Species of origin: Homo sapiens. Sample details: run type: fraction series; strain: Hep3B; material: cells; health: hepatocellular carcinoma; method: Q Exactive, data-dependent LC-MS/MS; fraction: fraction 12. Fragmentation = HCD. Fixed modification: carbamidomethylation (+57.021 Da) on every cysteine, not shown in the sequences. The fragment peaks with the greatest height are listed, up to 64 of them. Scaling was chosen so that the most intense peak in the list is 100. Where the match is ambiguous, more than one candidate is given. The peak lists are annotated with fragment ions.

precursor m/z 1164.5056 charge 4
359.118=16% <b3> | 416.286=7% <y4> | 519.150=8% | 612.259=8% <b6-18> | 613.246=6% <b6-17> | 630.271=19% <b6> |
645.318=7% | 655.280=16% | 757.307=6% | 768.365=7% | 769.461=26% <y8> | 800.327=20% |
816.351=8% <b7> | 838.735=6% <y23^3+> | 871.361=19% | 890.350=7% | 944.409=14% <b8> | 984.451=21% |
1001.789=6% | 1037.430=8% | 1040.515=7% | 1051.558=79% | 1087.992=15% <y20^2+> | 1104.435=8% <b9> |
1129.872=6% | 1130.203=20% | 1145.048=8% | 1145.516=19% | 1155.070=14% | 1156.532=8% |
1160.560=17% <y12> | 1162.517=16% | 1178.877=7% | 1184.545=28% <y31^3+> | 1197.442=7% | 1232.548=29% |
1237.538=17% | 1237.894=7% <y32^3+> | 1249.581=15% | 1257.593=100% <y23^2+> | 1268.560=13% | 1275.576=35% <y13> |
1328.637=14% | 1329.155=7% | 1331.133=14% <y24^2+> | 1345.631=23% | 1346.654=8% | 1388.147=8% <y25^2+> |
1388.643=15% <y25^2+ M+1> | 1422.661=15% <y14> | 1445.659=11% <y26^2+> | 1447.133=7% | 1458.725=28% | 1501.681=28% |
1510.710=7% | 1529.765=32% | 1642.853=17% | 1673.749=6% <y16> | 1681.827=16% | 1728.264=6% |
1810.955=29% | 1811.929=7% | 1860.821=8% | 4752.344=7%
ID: NDETGLWQCPFCQ[Deamidated]QDNFPELSEVWNHFDSGSCPGQAIGVK (prob. 0.35) / NDETGLWQCPFCQQ[Deamidated]DNFPELSEVWNHFDSGSCPGQAIGVK (prob. 0.30) / NDETGLWQCPFCQQDNFPELSEVWNHFDSGSCPGQAIGVK as its M+1 isotope (prob. 0.25)
Measured neutral mass: 4653.993 Da